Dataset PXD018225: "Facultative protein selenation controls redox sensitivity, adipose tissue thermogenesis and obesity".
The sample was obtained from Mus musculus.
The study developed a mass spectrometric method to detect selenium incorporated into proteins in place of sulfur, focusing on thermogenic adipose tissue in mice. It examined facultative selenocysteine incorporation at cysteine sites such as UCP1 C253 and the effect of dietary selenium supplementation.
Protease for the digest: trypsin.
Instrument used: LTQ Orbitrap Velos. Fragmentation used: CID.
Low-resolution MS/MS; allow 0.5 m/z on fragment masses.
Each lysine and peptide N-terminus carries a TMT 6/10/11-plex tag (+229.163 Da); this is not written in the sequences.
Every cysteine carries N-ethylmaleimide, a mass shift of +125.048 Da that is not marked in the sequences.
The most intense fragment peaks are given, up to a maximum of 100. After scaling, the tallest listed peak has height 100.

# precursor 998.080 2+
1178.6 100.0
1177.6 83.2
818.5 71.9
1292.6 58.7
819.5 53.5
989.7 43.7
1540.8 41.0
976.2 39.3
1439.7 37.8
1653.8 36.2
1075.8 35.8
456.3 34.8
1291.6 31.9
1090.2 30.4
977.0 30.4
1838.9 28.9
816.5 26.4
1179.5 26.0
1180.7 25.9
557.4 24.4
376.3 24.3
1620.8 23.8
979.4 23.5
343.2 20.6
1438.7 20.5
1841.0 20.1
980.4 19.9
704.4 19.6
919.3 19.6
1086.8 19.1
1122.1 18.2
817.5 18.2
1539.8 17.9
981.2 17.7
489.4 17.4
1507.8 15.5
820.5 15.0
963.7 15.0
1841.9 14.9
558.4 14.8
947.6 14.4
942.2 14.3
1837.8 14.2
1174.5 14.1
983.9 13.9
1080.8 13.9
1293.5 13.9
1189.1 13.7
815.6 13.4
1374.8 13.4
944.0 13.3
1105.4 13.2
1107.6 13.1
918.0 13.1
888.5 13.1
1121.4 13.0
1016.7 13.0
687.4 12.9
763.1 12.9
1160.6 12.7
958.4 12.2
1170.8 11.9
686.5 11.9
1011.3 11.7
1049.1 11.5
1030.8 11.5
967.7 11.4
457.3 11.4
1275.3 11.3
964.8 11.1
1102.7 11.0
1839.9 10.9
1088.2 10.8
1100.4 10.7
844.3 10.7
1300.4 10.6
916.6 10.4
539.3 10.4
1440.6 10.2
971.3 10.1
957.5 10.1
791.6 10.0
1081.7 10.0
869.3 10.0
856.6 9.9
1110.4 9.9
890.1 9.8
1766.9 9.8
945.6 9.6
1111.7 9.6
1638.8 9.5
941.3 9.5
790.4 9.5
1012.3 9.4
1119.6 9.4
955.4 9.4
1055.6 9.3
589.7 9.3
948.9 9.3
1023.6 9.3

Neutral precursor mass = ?
Neutral mass = 2 × (m/z − 1.00728) = 1994.145 Da.

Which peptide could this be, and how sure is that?
LLTFNPTYCVLK (confidence 99%)

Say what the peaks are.
* 1177.6 = y(7)
* 818.5 = b(5)
* 456.3 = b(2)
* 1291.6 = y(8)
* 816.5 = y(4)
* 557.4 = b(3)
* 376.3 = y(1)
* 979.4 = y(5)
* 343.2 = b(1)
* 1438.7 = y(9)
* 704.4 = b(4)
* 1539.8 = y(10)
* 489.4 = y(2)
* 1160.6 = y(7)-NH3
* 686.5 = b(4)-H2O
* 457.3 = b(2) 13C
* 539.3 = b(3)-H2O
* 790.4 = a(5)

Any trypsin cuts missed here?
It has none.

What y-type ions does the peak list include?
y1, y2, y4, y5, y7, y8, y9 and y10.

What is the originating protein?
Ubiquitin conjugation factor E4 A (Ube4a, E9Q735), residues 457 to 468.